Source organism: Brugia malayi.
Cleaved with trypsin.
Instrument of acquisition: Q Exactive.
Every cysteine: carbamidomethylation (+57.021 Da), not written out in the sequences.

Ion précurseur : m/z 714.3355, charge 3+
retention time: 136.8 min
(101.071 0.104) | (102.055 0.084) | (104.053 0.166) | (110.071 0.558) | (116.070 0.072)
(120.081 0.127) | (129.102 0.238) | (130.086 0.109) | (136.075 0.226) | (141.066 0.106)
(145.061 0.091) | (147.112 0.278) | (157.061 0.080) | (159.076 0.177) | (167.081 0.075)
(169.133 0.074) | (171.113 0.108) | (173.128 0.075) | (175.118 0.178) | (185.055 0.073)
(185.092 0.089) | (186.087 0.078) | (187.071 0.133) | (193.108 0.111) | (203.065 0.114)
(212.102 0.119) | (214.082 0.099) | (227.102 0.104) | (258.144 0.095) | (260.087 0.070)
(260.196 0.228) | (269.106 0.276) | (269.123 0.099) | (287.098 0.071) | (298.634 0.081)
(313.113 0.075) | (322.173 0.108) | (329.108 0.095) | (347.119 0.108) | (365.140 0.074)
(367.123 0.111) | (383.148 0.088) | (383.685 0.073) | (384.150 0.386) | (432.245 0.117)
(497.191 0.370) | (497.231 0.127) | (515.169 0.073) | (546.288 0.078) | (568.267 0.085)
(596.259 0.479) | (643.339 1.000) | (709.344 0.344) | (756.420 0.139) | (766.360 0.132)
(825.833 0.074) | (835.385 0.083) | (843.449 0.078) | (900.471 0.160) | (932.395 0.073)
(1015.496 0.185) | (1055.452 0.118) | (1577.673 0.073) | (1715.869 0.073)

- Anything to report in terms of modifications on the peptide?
  No, none to report.

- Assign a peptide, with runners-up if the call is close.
  HMNNVLGSSDADGSLPNGDIK 0.99

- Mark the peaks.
  104.053 Imm-M, 110.071 Imm-H, 129.102 y1-H2O+, 130.086 y1-NH3+, 145.061 int. GS, 147.112 y1+, 159.076 int. DA-CO, 171.113 int. LG, 185.055 int. SD-H2O, 187.071 int. DA, 203.065 int. SD, 212.102 int. PN, 258.144 int. LGS, 260.087 int. DGS, 260.196 y2+, 269.106 b2+, 269.123 int. PNG, 287.098 int. NGD, 298.634 b5++, 322.173 y6++, 347.119 int. GSSD, 365.140 b3-H2O+, 383.148 b3+, 383.685 b7++, 384.150 int. PNGD, 432.245 y4+, 497.191 b4+, 497.231 int. PNGDI, 546.288 y5+, 568.267 a5+, 596.259 b5+, 643.339 y6+, 709.344 b6+, 756.420 y7+, 766.360 b7+, 835.385 b8-H2O+, 843.449 y8+, 900.471 y9+, 932.395 b19-H2O++, 1015.496 y10+, 1055.452 b10+

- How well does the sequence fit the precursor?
  We calculate m/z 714.3358, so the error is -0.4 ppm.

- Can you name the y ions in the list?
  y1, y2, y4, y5, y6, y7, y8, y9 and y10.

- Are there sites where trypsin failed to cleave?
  None were missed.